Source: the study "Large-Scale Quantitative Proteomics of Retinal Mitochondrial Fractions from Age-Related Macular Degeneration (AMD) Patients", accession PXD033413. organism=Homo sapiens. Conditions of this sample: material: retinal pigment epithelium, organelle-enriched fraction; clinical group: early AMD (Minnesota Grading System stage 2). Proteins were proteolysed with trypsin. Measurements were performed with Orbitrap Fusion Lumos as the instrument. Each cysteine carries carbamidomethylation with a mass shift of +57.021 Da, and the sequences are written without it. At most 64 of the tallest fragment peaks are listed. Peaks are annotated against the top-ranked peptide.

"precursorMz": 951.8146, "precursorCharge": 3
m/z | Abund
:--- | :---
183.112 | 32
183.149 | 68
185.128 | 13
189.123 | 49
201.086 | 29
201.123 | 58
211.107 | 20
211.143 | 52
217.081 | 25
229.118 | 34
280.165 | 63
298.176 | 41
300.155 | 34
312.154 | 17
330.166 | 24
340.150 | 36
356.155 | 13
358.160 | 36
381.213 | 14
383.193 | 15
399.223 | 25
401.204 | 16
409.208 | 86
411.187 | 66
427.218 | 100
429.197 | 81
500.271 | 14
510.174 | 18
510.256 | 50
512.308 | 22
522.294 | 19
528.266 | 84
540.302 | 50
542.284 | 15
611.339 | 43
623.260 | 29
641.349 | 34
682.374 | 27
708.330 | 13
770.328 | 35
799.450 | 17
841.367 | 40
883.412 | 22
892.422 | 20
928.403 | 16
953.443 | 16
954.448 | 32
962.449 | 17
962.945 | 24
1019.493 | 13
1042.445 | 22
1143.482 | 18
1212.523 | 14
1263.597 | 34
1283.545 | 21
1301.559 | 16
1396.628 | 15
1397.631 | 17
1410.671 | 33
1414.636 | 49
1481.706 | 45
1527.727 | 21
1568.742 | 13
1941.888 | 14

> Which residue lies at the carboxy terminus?
Residue: valine (V).

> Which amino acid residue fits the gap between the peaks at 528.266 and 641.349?
The gap comes to 113.083. The residue that fits is leucine or isoleucine (L/I), residue mass 113.084.

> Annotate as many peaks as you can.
[(427.218, "internal PISE"), (528.266, "b5"), (429.197, "b4"), (183.149, "internal IP-CO"), (411.187, "b4-H2O"), (280.165, "internal PIS-H2O"), (201.123, "a2"), (211.143, "internal IP"), (510.256, "b5-H2O"), (540.302, "internal PISEI"), (189.123, "y2"), (1481.706, "b13"), (611.339, "internal PISEIA"), (298.176, "internal PIS"), (358.160, "b3"), (340.150, "b3-H2O"), (770.328, "internal PDHCIF"), (300.155, "internal VEA"), (1263.597, "b11"), (641.349, "b6"), (229.118, "b2"), (1410.671, "b12"), (201.086, "internal EA"), (623.260, "internal PDHCI"), (217.081, "internal SE"), (399.223, "internal VEAV"), (962.945, "b18-NH3^2"), (330.166, "a3"), (883.412, "b16-H2O^2"), (211.107, "b2-H2O"), (892.422, "b16^2"), (510.174, "internal PDHC"), (799.450, "y8"), (962.449, "b18-H2O^2"), (401.204, "a4"), (1941.888, "b18"), (500.271, "a5"), (1568.742, "b14"), (185.128, "internal AL")]

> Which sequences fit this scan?
1) EVEAVIPDHCIFASNTSALPISEIAAV (0.99)

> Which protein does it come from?
Trifunctional enzyme subunit alpha, mitochondrial (HADHA, P40939), residues 461 to 487.

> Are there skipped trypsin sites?
No missed sites.

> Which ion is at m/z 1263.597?
m/z 1263.597: b11, the first 11 residues (EVEAVIPDHCI), charge 1+.